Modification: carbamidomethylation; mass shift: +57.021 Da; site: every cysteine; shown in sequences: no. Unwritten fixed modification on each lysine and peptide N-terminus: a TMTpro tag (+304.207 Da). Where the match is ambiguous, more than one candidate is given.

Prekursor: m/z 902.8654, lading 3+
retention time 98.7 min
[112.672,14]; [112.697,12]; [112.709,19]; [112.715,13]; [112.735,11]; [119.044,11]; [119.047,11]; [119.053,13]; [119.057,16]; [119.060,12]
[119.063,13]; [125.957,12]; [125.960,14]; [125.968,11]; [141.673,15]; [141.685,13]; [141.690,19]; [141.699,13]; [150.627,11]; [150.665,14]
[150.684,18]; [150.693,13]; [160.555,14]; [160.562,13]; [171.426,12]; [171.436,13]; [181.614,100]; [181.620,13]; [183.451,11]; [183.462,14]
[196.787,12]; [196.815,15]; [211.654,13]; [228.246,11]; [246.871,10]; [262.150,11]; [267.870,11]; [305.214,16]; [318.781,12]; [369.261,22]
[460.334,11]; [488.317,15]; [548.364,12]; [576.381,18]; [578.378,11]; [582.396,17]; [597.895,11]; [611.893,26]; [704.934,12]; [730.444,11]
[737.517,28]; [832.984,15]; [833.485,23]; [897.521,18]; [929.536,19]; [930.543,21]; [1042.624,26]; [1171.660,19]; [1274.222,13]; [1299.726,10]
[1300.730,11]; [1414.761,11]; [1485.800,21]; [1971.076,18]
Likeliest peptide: KPIFQANQELAQLELISR (confidence 0.99)
Mods: only the fixed ones
Theoretical neutral mass: 2705.5725 Da
Mass error: +0.7 ppm
Cleavages seen: 9 of 17
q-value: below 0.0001
Taxon: Homo sapiens
Peak annotations:
[112.672,14] ?; [112.697,12] ?; [112.709,19] ?; [112.715,13] ?; [112.735,11] ?; [119.044,11] ?; [119.047,11] ?; [119.053,13] ?; [119.057,16] ?; [119.060,12] ?
[119.063,13] ?; [125.957,12] ?; [125.960,14] ?; [125.968,11] ?; [141.673,15] ?; [141.685,13] ?; [141.690,19] ?; [141.699,13] ?; [150.627,11] ?; [150.665,14] ?
[150.684,18] ?; [150.693,13] ?; [160.555,14] ?; [160.562,13] ?; [171.426,12] ?; [171.436,13] ?; [181.614,100] ?; [181.620,13] ?; [183.451,11] ?; [183.462,14] ?
[196.787,12] ?; [196.815,15] ?; [211.654,13] ?; [228.246,11] ?; [246.871,10] ?; [262.150,11] y2; [267.870,11] ?; [305.214,16] tag ion; [318.781,12] ?; [369.261,22] b1++
[460.334,11] ?; [488.317,15] y4; [548.364,12] ?; [576.381,18] ?; [578.378,11] ?; [582.396,17] ?; [597.895,11] ?; [611.893,26] b5++; [704.934,12] ?; [730.444,11] y6
[737.517,28] b1; [832.984,15] b9++; [833.485,23] b9++ isotope; [897.521,18] ?; [929.536,19] y8; [930.543,21] y8 isotope; [1042.624,26] y9; [1171.660,19] y10; [1274.222,13] ?; [1299.726,10] y11
[1300.730,11] y11 isotope; [1414.761,11] ?; [1485.800,21] ?; [1971.076,18] ?

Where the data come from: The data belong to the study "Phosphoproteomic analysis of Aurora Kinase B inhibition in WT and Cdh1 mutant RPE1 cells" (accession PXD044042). This sample is of Homo sapiens origin. Sample details: strain: RPE1; material: cells; tmt mix: wild type and Cdh1 mutant, barasertib and untreated. Protease for the digest: trypsin. Precursors were fragmented using HCD; instrument: Orbitrap Eclipse.